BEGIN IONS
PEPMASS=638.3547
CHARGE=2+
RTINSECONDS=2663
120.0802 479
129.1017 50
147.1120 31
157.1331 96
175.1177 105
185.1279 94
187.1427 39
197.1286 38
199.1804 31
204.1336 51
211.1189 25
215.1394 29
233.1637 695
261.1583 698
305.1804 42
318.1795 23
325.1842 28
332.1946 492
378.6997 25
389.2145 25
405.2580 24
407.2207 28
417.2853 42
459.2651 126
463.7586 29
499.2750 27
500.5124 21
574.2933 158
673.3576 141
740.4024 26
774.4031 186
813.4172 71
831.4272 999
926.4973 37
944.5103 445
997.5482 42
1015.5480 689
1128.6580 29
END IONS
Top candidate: FLALGTVDNAVR
Confidence: high
PTMs: none
Theoretical neutral mass: 1274.6983 Da
Share of listed intensity explained: 90%
Bond coverage: 8 of 11
Source protein: Splicing factor 3B subunit 3 (teg-4, O44985)
Taxon: Caenorhabditis elegans
Precursor neutral mass: 1274.695 Da
Order not shown by the fragments: F1-L2, N9-V11
Fragment assignments:
120.0802 immonium F
157.1331 internal LA-CO
175.1177 y1
185.1279 internal LA
233.1637 a2
261.1583 b2
332.1946 b3
378.6997 y7-H2O²⁺
459.2651 y4
463.7586 y9-H2O²⁺
499.2750 y10-H2O²⁺
574.2933 y5
673.3576 y6
774.4031 y7
813.4172 y8-H2O
831.4272 y8
926.4973 y9-H2O
944.5103 y9
1015.5480 y10

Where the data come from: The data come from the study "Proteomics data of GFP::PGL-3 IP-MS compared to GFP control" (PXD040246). Material from Caenorhabditis elegans was analysed. Recorded for this sample: material: embryos; treatment: heat stress (26 °C); extract: GFP-Trap immunoprecipitation. Protease used: trypsin. The fragmentation method was HCD, and the measurements were made on Orbitrap Exploris 480.